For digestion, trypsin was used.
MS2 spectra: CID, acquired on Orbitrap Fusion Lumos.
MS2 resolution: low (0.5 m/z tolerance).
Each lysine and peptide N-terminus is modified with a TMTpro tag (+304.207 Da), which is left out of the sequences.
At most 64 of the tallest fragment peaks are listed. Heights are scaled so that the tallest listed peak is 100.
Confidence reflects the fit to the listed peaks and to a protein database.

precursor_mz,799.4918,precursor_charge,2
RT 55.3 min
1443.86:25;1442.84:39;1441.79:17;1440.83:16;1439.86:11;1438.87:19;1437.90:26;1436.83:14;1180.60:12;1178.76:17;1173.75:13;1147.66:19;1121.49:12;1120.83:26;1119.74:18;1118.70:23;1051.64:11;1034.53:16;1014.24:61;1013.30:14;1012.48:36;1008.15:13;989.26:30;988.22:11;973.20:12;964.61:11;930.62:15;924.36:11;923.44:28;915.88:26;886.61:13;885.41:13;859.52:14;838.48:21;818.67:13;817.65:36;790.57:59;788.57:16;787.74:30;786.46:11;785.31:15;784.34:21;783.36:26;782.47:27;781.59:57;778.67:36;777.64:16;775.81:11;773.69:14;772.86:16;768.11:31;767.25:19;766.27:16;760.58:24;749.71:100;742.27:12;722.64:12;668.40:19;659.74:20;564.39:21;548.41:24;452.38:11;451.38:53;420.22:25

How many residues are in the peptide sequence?
Number of residues: 9.

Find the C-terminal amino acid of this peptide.
It is lysine (K).

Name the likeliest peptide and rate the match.
DTFLGPVLK, secure, 99%

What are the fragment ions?
p-H2O^2 790.57 | b4 781.59 | y1 451.38 | y5 817.65 | b4 13C 782.47 | b1 420.22 | y4 760.58 | b5 838.48 | y2 564.39 | b8 1147.66 | b3 668.40 | y8 1178.76 | b7 1034.53 | y6 930.62 | y5 13C 818.67 | y1 13C 452.38

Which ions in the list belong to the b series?
b1, b3, b4, b5, b7 and b8.